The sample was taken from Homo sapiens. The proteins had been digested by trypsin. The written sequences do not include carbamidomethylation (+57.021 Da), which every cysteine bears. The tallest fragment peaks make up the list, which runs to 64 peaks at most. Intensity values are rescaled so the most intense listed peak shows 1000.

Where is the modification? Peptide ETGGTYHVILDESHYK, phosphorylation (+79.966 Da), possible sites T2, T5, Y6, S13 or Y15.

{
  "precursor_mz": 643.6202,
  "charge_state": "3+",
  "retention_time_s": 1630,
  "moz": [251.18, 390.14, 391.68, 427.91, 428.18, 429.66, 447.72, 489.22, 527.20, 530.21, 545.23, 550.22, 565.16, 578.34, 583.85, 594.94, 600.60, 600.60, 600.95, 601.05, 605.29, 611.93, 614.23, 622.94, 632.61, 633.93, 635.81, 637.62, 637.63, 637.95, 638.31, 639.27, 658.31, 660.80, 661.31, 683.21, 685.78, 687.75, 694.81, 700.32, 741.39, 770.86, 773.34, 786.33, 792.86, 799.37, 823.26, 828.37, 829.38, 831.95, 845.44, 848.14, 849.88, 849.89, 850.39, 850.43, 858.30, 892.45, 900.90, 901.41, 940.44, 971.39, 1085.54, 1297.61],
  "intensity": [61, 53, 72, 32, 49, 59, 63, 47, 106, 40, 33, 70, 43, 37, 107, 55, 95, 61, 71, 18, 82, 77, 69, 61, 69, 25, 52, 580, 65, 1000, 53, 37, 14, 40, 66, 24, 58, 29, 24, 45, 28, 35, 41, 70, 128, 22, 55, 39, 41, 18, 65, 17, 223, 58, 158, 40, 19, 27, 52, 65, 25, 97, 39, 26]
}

Y15, not S13, is consistent with y2 at 390.14 and y3 at 527.20. Modification at Y15 explains y3 at 527.20, y4 at 614.23 and y7 at 971.39; modification at Y6 does not. Judged by y3 at 527.20, y4 at 614.23 and y7 at 971.39, the fit is to Y15 and not to T5. site: Y15 | peptide: ETGGTYHVILDESHY[+79.9663]K.

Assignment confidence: 99%
Assignments: 390.14 [y2], 428.18 [b5-H2O], 429.66 [y6^2], 527.20 [y3], 600.60 [y15^3], 614.23 [y4], 637.62 [precursor-H2O^3], 637.95 [precursor-NH3^3], 658.31 [b12^2], 660.80 [y10^2], 792.86 [y12^2], 849.88 [y14^2], 858.30 [y6], 940.44 [b9-H2O], 971.39 [y7], 1297.61 [b12-H2O]